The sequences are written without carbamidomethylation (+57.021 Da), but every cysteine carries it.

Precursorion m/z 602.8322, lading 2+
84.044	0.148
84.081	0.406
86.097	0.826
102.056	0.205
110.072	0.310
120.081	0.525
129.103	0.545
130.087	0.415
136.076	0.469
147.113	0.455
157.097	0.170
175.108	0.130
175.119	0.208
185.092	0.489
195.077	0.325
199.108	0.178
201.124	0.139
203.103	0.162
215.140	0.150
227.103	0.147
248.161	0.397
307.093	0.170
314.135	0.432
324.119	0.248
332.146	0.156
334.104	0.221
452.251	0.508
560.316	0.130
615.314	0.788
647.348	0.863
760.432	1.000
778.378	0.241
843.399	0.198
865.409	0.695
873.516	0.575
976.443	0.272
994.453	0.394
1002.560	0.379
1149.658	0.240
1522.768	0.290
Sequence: TTEILSNASLR, probability 99%
Modifications: none | Monoisotopic mass: 1203.6459 Da | Precursor mass error: +3.3 ppm | Share of listed intensity explained: 39% | Cleavages seen: 6 of 10 | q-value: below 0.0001 | Precursor neutral mass: 1203.650 Da | Residues whose order the peaks leave open: N7-L10
What each peak is: 84.044 [Imm-E-H2O]; 86.097 [Imm-L/I]; 102.056 [Imm-E]; 175.108 [a2]; 175.119 [y1]; 185.092 [b2-H2O]; 203.103 [b2]; 314.135 [b3-H2O]; 332.146 [b3]; 560.316 [y5]; 647.348 [y6]; 760.432 [y7]; 873.516 [y8]; 1002.560 [y9]
Likely interfering peptide: NPESYYGFTK, charge 2, m/z 603.28; its peaks: 147.113 [y1]; 248.161 [y2]; 452.251 [y4]; 615.314 [y5]; 778.378 [y6]; 865.409 [y7]; 994.453 [y8]

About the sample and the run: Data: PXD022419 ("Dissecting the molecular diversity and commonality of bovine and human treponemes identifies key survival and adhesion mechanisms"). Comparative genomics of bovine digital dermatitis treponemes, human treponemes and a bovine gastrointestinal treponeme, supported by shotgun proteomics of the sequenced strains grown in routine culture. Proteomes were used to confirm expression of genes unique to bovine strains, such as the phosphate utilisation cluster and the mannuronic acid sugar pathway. Experimental condition: organism: Treponema phagedenis; material: cell pellet. Proteolysis: trypsin. Recorded on Q Exactive.